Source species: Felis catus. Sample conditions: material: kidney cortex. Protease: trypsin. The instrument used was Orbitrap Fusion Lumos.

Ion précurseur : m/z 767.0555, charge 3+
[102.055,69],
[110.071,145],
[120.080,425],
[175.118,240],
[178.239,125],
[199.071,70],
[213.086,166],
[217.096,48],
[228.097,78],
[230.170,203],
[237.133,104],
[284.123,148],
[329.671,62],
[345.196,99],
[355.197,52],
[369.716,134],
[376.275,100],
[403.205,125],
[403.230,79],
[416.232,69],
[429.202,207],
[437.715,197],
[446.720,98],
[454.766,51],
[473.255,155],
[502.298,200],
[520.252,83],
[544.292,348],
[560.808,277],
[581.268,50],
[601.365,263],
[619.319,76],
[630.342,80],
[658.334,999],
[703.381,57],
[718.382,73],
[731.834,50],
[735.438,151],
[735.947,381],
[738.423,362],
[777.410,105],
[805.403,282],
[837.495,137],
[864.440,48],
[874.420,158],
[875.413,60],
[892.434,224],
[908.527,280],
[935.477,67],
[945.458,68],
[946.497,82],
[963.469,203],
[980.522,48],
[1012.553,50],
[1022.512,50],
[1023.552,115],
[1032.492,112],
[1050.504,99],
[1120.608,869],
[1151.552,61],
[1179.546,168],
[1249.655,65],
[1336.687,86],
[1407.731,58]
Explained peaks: 175.118 -> y1 +R, 403.230 -> y3 +LD, 502.298 -> y4 +V, 601.365 -> y5 +V, 738.423 -> y6 +H, 369.716 -> y6^2+, 837.495 -> y7 +V, 908.527 -> y8 +A, 454.766 -> y8^2+, 1023.552 -> y9 +D, 1120.608 -> y10 +P, 560.808 -> y10^2+, 1249.655 -> y11 +E, 1336.687 -> y12 +S, 1407.731 -> y13 +A, 345.196 -> b1 +(+229.16)-D, 416.232 -> b2 +A, 473.255 -> b3 +G, 544.292 -> b4 +A, 658.334 -> b5 +N, 805.403 -> b6 +F, 892.434 -> b7 +S, 963.469 -> b8 +A, 1050.504 -> b9 +S, 1179.546 -> b10 +E, 874.420 -> b7-H2O, 875.413 -> b7-NH3, 945.458 -> b8-H2O, 1032.492 -> b9-H2O, 630.342 -> a5, 777.410 -> a6, 864.440 -> a7, 935.477 -> a8, 1022.512 -> a9, 1151.552 -> a10, 213.086 -> PD internal, 237.133 -> VH internal, 284.123 -> PDA internal, 520.252 -> PDAVH internal, 619.319 -> PDAVHV internal, 102.055 -> E immonium, 110.071 -> H immonium, 120.080 -> F immonium, 230.170 -> tag ion
Assignment: (+229.16)-DAGANFSASEPDAVHVVLDR
Est. probability: 0.99
Alternative assignments: -
Mods: a TMT 6/10/11-plex tag on the N-terminus
Precursor error: +0.1 ppm
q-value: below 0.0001
Taxon: Felis catus
Measured neutral mass: 2298.145 Da
Stretches of unproven order: L18-D19